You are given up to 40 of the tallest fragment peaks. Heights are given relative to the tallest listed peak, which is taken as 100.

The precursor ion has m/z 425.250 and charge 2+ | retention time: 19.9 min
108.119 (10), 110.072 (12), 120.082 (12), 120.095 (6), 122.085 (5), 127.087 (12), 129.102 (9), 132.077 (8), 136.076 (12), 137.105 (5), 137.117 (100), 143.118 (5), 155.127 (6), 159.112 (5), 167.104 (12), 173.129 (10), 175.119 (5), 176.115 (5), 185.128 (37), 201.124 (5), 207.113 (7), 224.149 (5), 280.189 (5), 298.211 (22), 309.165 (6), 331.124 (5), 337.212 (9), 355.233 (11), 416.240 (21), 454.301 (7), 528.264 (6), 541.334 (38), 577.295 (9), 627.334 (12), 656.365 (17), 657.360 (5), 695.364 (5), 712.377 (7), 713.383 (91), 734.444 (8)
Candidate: K(+8)GDSVGLR(+10)
Reliability: 99%
Also possible: -
Matched intensity: 43% | Measured neutral mass: 848.485 Da
Ion assignments:
108.119 10 none
110.072 12 none
120.082 12 none
120.095 6 none
122.085 5 none
127.087 12 none
129.102 9 none
132.077 8 none
136.076 12 none
137.105 5 none
137.117 100 none
143.118 5 none
155.127 6 none
159.112 5 none
167.104 12 none
173.129 10 none
175.119 5 none
176.115 5 none
185.128 37 y1
201.124 5 none
207.113 7 none
224.149 5 none
280.189 5 none
298.211 22 y2
309.165 6 b3
331.124 5 none
337.212 9 none
355.233 11 y3
416.240 21 prec-H2O^2+
454.301 7 y4
528.264 6 none
541.334 38 y5
577.295 9 none
627.334 12 none
656.365 17 y6
657.360 5 none
695.364 5 none
712.377 7 none
713.383 91 y7
734.444 8 none

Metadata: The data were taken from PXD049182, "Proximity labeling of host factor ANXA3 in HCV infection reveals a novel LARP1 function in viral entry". Experimental condition: organism: Homo sapiens; hepatitis C virus; strain: Huh7.5; material: cell lysate streptavidin pull-down; extract: biotinylated proteins, streptavidin enrichment, in-gel trypsin digest. Digested with trypsin. MS instrument: Q Exactive | fragmentation: HCD.